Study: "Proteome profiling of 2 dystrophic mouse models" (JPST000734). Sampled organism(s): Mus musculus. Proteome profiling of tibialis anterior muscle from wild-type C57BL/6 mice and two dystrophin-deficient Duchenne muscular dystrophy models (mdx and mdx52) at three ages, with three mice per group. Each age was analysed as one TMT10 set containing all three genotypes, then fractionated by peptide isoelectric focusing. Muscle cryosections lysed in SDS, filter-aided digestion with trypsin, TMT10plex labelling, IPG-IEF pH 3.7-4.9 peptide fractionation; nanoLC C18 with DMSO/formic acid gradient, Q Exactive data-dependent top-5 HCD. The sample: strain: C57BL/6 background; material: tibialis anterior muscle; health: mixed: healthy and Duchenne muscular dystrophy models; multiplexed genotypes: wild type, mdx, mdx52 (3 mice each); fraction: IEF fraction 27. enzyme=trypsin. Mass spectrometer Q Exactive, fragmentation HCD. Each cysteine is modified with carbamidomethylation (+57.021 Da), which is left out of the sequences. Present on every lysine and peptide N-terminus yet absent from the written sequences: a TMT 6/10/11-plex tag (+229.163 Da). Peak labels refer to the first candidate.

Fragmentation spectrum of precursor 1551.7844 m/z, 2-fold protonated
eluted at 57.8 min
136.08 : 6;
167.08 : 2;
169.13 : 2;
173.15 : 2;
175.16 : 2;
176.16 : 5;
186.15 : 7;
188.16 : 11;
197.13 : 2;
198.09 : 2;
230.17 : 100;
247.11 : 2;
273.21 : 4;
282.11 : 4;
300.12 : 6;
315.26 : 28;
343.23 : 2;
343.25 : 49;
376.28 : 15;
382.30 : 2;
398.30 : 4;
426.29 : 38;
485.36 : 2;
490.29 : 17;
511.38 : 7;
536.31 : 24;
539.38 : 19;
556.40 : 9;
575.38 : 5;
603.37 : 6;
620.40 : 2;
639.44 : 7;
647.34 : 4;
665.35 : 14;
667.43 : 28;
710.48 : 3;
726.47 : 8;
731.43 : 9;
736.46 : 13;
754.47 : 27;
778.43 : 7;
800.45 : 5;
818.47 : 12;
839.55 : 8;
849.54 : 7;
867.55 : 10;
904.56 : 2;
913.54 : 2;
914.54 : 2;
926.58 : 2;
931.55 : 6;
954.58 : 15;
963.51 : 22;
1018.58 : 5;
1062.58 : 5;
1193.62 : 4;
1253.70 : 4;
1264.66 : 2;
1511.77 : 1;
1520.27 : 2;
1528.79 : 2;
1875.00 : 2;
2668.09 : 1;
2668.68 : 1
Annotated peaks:
376.28	y1 +K
536.31	y2 +C
665.35	y3 +E
778.43	y4 +L
963.51	y6 +GQ
1062.58	y7 +V
1193.62	y8 +M
1264.66	y9 +A
343.25	b1 +L
490.29	b2 +M[+15.9949]
603.37	b3 +L
731.43	b4 +Q
818.47	b5 +S
931.55	b6 +I
1018.58	b7 +S
647.34	y3-H2O
426.29	b2-CH4SO
539.38	b3-CH4SO
667.43	b4-CH4SO
754.47	b5-CH4SO
800.45	b5-H2O
867.55	b6-CH4SO
913.54	b6-H2O
954.58	b7-CH4SO
1253.70	b10-CH4SO
315.26	a1
575.38	a3
282.11	int PSD-H2O
300.12	int PSD
136.08	immonium Y
230.17	intact tag
914.54	b6-H2O+i
Leading candidate: LM[+15.9949]LQSISPSDAGEYTAMVGQLECK
Estimated confidence: 0.99
Modifications: oxidation on M2
Theoretical neutral mass: 3101.5489 Da
Precursor error: +1.7 ppm
Share of listed intensity explained: 80%
Organism: Mus musculus
Residues the ladder does not order: P8-T15, G19-Q20